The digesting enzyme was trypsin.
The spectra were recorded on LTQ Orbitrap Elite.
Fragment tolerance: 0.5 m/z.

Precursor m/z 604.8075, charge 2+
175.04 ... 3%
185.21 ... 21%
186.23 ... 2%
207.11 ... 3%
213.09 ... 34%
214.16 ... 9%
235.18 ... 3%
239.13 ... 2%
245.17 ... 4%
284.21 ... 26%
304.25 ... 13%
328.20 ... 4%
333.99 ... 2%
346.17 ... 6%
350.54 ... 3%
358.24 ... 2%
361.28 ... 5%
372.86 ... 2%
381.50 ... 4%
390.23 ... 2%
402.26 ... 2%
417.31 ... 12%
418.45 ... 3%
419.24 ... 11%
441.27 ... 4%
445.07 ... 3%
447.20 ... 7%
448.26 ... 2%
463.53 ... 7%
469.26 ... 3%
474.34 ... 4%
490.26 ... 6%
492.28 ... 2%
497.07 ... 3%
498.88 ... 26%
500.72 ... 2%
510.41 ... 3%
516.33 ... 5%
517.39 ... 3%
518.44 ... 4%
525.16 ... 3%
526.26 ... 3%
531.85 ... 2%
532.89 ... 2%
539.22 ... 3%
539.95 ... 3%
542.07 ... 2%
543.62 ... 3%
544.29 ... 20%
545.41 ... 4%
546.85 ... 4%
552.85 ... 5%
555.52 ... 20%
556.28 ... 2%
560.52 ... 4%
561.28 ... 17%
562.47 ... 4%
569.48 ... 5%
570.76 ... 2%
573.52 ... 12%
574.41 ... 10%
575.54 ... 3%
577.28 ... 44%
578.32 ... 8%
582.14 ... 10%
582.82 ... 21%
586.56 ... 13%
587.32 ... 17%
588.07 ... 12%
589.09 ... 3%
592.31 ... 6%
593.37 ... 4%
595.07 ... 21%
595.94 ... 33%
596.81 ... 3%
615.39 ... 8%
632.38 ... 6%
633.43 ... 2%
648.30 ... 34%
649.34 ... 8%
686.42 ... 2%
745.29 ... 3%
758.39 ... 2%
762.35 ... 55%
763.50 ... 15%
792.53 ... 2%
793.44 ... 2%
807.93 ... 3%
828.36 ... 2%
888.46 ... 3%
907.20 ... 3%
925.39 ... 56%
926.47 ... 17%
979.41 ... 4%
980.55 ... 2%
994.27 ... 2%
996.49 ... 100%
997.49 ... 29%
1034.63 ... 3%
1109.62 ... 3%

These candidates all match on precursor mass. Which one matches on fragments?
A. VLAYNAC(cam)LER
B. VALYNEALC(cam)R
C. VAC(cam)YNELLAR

Result: A, VLAYNAC(cam)LER.

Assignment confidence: 99%
Peak labels: 175.04 is y1; 185.21 is a2; 213.09 is b2; 284.21 is b3; 304.25 is y2; 417.31 is y3; 418.45 is y3 iso1; 419.24 is a4; 447.20 is b4; 448.26 is b4 iso1; 498.88 is y8^2; 544.29 is b5-17; 545.41 is b5-17 iso1; 555.52 is y9^2; 561.28 is b5; 562.47 is b5 iso1; 577.28 is y4; 578.32 is y4 iso1; 595.94 is precursor-18^2; 615.39 is b6-17; 632.38 is b6; 633.43 is b6 iso1; 648.30 is y5; 649.34 is y5 iso1; 745.29 is y6-17; 762.35 is y6; 763.50 is y6 iso1; 888.46 is b8-17; 925.39 is y7; 926.47 is y7 iso1; 979.41 is y8-17; 980.55 is y8-17 iso1; 996.49 is y8; 997.49 is y8 iso1; 1034.63 is b9; 1109.62 is y9